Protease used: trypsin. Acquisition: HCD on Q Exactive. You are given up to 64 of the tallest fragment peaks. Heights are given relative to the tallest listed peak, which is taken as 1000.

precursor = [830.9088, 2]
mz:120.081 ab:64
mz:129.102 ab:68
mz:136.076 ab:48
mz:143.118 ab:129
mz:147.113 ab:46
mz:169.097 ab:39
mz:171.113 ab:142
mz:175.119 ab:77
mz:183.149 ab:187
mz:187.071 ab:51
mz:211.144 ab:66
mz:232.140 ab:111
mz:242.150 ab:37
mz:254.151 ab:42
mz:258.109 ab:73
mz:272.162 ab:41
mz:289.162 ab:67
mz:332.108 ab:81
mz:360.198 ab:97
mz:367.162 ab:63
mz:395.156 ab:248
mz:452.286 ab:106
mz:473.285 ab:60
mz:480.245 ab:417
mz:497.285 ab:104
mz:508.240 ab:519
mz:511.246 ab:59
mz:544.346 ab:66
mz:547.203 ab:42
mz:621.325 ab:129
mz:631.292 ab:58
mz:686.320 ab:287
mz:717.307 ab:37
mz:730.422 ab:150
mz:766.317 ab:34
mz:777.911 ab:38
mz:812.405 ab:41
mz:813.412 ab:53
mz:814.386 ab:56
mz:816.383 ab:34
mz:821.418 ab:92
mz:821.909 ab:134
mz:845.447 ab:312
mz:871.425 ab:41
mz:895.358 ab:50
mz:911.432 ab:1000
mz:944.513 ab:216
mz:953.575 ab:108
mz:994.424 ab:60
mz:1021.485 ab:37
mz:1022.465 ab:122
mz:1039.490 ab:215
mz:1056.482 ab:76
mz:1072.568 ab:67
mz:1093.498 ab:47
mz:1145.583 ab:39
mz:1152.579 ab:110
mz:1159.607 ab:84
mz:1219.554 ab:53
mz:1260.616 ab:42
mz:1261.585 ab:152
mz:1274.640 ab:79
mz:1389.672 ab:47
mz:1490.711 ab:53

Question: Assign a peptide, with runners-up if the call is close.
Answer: AVTDDSQVDGSLLQGR
Probability: 0.99

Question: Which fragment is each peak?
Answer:
m/z 143.12: a2
m/z 171.11: b2
m/z 175.12: y1
m/z 232.14: y2
m/z 254.15: b3-H2O
m/z 272.16: b3
m/z 332.11: internal TDD
m/z 360.20: y3
m/z 473.29: y4
m/z 686.32: y13-H2O++
m/z 717.31: b7
m/z 730.42: y7
m/z 816.38: b8
m/z 821.91: prec-H2O++
m/z 845.45: y8
m/z 944.51: y9
m/z 1072.57: y10
m/z 1159.61: y11
m/z 1274.64: y12
m/z 1389.67: y13
m/z 1490.71: y14

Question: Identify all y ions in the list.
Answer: y1, y2, y3, y4, y7, y8, y9, y10, y11, y12, y13 and y14.

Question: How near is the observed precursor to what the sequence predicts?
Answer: Referenced to the computed m/z of 830.9105, the error is -2.0 ppm.

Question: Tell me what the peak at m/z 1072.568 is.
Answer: What appears at m/z 1072.568 is y10, namely the last 10 residues (QVDGSLLQGR), charge 1+.

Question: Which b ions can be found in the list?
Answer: b2, b3, b7 and b8.